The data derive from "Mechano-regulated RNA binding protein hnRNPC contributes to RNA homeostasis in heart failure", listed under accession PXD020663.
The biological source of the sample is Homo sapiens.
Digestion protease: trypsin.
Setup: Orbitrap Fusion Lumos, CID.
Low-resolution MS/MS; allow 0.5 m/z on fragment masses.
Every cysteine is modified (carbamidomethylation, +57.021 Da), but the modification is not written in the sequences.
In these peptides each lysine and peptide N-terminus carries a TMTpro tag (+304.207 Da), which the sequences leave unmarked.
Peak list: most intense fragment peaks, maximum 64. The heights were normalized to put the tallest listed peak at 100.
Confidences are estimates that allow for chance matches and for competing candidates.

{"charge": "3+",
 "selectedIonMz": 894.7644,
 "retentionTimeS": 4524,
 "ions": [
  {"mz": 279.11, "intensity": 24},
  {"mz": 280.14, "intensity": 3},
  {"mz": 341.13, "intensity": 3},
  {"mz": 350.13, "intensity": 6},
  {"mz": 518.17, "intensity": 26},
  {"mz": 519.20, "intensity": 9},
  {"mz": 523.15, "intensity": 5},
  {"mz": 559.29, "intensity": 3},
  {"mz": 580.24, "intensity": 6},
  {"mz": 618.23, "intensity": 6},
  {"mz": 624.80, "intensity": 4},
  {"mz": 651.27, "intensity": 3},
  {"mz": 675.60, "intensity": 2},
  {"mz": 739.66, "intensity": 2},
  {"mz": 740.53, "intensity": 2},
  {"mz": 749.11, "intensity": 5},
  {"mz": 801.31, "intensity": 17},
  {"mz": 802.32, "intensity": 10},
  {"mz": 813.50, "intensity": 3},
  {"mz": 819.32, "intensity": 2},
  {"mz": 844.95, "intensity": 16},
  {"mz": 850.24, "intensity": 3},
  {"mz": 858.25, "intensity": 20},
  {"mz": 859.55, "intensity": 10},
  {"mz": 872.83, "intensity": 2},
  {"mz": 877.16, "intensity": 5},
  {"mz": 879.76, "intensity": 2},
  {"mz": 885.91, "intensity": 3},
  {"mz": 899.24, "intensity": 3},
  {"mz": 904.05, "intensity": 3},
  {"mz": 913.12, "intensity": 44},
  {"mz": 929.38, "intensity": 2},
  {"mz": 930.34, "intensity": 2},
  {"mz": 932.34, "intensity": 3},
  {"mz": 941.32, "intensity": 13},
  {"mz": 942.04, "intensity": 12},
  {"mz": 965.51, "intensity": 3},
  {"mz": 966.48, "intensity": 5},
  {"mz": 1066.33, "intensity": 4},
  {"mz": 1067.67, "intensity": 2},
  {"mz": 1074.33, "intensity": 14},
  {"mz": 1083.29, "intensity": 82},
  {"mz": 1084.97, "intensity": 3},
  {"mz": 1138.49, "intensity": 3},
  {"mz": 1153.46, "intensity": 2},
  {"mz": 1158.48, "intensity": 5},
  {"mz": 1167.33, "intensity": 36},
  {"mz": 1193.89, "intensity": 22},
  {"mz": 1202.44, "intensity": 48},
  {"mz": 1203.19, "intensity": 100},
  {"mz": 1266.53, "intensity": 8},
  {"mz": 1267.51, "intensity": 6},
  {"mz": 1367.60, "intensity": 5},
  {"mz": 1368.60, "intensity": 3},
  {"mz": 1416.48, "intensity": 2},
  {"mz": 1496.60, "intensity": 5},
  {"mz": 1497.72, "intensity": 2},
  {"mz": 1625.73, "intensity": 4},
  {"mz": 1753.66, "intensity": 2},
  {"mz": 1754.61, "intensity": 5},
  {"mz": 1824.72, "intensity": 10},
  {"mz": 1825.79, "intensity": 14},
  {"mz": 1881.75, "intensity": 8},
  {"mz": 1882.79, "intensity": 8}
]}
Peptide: DVVMTDTSLTEEQAGPGEPAAPY - 99%
Intensity explained: 67%
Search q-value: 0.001
Protein's organism: Homo sapiens
Precursor neutral mass: 2681.271 Da
Residues whose order the peaks leave open: D1-V3, M4-D6, P16-E18, P19-A20, P22-Y23
Assigned peaks:
y2+: 279.11
y3+: 350.13
y5+: 518.17
b3+: 618.23
y8+: 801.31
y8+ 13C: 802.32
b12++: 813.50
y9+: 858.25
b14-H2O++: 904.05
b14++: 913.12
y10+: 929.38
b15-H2O++: 932.34
b15++: 941.32
b6+: 965.51
b7+: 1066.33
b18-H2O++ or b18-NH3++: 1074.33
b18++: 1083.29
b8+: 1153.46
b20++: 1167.33
b21-H2O++ or b21-NH3++: 1193.89
b21++: 1202.44
b9+: 1266.53
b9+ 13C: 1267.51
b10+: 1367.60
b10+ 13C: 1368.60
y14+: 1416.48
b11+: 1496.60
b11+ 13C: 1497.72
b12+: 1625.73
b13+: 1753.66
b14+: 1824.72
b14+ 13C: 1825.79
b15+: 1881.75
b15+ 13C: 1882.79